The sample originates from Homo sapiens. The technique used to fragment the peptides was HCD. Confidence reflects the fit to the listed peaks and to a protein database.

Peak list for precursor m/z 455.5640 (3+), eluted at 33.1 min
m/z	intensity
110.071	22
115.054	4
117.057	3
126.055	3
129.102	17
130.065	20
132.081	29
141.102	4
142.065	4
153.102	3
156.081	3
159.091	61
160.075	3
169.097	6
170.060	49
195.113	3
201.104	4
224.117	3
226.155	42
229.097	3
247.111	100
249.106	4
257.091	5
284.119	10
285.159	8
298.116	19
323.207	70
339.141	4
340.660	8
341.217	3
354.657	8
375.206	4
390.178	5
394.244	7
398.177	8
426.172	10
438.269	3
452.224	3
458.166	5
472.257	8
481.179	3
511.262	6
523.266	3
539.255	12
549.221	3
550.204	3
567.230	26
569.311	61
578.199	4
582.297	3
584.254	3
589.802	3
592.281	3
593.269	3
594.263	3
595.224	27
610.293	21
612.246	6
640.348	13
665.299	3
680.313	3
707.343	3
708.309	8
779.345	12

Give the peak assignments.
247.111: y2
375.206: y3
472.257: y4
569.311: y5
285.159: y5^2
640.348: y6
589.802: y11^2
612.246: b5
458.166: b4-NH3
595.224: b5-NH3
298.116: b5-NH3^2
708.309: b6-NH3
354.657: b6-NH3^2
779.345: b7-NH3
390.178: b7-NH3^2
584.254: a5
141.102: AP-CO internal
169.097: AP internal
195.113: PP internal
226.155: PK internal
323.207: PPK internal
339.141: SNH internal
394.244: APPK internal
426.172: SSNH internal
452.224: SNHL internal
110.071: imm H
159.091: imm W

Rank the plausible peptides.
WSSNHLAPPKPM
Est. probability: 99%

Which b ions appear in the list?
b5.